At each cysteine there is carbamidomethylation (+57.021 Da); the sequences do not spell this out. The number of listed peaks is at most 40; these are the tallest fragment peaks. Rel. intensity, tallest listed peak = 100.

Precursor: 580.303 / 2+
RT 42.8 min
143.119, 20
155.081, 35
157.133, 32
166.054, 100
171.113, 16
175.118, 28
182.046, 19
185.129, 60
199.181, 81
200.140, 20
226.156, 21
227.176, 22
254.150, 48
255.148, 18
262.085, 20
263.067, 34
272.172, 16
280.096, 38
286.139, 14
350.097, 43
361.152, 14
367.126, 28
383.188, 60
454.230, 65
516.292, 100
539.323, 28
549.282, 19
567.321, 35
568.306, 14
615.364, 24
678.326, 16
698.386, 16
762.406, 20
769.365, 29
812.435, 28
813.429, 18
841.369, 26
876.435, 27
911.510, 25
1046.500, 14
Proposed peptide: ILPGVEALSNM[Oxidation], almost certain
Modified residues: oxidation on M11; Formula: C50H86N12O17S; Monoisotopic mass: 1158.5955 Da; Backbone bonds with an ion: 4 of 10; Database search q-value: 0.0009; Protein match: Phosphoglycerate kinase 2 (PGK2, P07205); Protein positions: 407-417; Organism: Homo sapiens
What each peak is: 166.054 is y1 | 199.181 is a2 | 227.176 is b2 | 254.150 is int. PGV | 262.085 is y2-H2O | 263.067 is y2-NH3 | 280.096 is y2 | 286.139 is int. GVE | 350.097 is y3-NH3 | 367.126 is y3 | 454.230 is int. PGVEA

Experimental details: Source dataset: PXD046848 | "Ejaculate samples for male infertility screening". The sample was obtained from Homo sapiens. Sample details: material: spermatozoa; clinical group: healthy normozoospermic fertile. Protease for the digest: trypsin. Instrument | Q Exactive HF.